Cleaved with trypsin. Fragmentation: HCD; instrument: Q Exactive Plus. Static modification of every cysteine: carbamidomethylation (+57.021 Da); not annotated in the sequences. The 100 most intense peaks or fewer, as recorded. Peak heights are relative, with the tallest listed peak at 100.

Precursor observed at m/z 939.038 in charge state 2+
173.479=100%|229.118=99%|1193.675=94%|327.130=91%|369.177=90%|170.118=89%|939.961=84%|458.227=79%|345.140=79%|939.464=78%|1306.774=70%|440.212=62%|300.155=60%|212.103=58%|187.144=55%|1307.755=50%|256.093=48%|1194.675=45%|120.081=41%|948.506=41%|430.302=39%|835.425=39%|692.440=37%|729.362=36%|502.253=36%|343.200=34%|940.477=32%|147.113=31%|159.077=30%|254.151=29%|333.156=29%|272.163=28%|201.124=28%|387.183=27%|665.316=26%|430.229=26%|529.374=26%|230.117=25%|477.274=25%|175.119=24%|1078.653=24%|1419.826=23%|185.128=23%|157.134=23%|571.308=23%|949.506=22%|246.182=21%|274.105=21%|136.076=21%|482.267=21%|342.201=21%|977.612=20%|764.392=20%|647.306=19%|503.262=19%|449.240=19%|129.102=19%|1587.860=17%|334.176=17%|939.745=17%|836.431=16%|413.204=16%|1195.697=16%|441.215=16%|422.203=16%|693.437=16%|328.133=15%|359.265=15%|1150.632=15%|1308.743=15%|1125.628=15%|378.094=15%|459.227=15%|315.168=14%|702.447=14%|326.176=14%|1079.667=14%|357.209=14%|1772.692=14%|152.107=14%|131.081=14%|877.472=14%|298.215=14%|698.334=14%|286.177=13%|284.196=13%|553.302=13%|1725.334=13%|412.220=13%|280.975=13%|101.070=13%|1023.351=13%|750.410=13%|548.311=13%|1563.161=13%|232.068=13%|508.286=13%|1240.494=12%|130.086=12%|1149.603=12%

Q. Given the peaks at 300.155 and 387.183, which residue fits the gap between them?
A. The residue mass of serine (S) is 87.032, which matches the gap of 87.028.

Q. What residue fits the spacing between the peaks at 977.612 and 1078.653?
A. A gap of 101.041 fits threonine (T), residue mass 101.048.

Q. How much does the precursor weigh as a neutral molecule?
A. It is 1876.061 Da, since (m/z − 1.00728) × 2 gives that value.

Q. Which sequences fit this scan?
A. LDASAILDTAK[hydroxyisobutyryl]YVALVK
ID confidence: 90%

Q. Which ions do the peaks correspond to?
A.
129.102: y1-H2O+
130.086: y1-NH3+
136.076: Y immonium
147.113: y1+
201.124: a2+
229.118: b2+
246.182: y2+
256.093: internal DAS-H2O
272.163: a3+
274.105: internal DAS
284.196: internal VAL
298.215: internal AIL
300.155: b3+
334.176: internal YVA
342.201: internal ILD
343.200: internal ASAI
345.140: internal DASA
359.265: y3+
369.177: b4-H2O+
387.183: b4+
430.229: a5+
430.302: y4+
440.212: b5-H2O+
441.215: b5-H2O+ iso1
449.240: internal AK[hydroxyisobutyryl]Y
458.227: b5+
459.227: b5+ iso1
477.274: internal K[hydroxyisobutyryl]YV
502.253: internal DTAK[hydroxyisobutyryl]
503.262: internal DTAK[hydroxyisobutyryl] iso1
529.374: y5+
548.311: internal AK[hydroxyisobutyryl]YV
553.302: b6-H2O+
571.308: b6+
692.440: y6+
977.612: y8+
1078.653: y9+
1193.675: y10+
1194.675: y10+ iso1
1306.774: y11+
1419.826: y12+

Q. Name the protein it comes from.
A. Leucine-rich PPR motif-containing protein, mitochondrial (Lrpprc, Q6PB66), residues 739 to 755.

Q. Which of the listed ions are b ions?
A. b2, b3, b4, b5 and b6.

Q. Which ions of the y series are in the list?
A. y1, y2, y3, y4, y5, y6, y8, y9, y10, y11 and y12.